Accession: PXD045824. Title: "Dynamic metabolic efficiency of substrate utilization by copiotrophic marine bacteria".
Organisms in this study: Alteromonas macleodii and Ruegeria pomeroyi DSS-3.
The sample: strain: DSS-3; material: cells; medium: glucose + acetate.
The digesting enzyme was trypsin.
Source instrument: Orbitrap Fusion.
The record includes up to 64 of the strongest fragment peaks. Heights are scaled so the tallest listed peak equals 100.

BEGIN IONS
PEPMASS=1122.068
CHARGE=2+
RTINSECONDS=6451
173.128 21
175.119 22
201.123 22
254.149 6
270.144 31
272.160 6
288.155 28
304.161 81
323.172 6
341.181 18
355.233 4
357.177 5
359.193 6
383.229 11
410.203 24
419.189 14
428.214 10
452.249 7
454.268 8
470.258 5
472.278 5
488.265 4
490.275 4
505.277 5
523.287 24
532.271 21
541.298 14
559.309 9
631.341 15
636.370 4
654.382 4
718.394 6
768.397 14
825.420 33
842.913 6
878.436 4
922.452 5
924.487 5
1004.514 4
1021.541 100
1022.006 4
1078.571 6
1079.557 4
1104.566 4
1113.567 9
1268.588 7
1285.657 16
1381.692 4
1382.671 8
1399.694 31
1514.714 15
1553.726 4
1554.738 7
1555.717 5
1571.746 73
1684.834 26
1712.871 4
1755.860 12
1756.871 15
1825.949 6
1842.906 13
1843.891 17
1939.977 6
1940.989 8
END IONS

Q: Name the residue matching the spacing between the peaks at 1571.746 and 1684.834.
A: The residue matching the gap of 113.088 is leucine or isoleucine (L/I), residue mass 113.084.

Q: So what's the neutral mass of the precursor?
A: 2242.121 Da, the result of (m/z minus 1.00728) times 2.

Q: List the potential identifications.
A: SLSLSALGDNYTPVGHVLDER (prob. 99%)

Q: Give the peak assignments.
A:
173.128: a2
175.119: y1
201.123: b2
254.149: internal PVG
270.144: b3-H2O
272.160: internal LSA
288.155: b3
304.161: y2
357.177: internal ALGD
359.193: internal SLSA
383.229: b4-H2O
419.189: y3
470.258: b5-H2O
488.265: b5
490.275: internal PVGHV
532.271: y4
541.298: b6-H2O
559.309: b6
631.341: y5
654.382: b7-H2O
768.397: y6
825.420: y7
842.913: y15²⁺
878.436: y16²⁺
924.487: y8
1004.514: y9-NH3
1021.541: y9
1022.006: y19²⁺
1104.566: y10-H2O
1285.657: y11
1381.692: y12-H2O
1382.671: y12-NH3
1399.694: y12
1514.714: y13
1553.726: y14-H2O
1554.738: y14-H2O 13C
1571.746: y14
1684.834: y15
1755.860: y16
1756.871: y16 13C
1842.906: y17
1939.977: b19
1940.989: b19 13C

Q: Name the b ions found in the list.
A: b2, b3, b5, b6 and b19.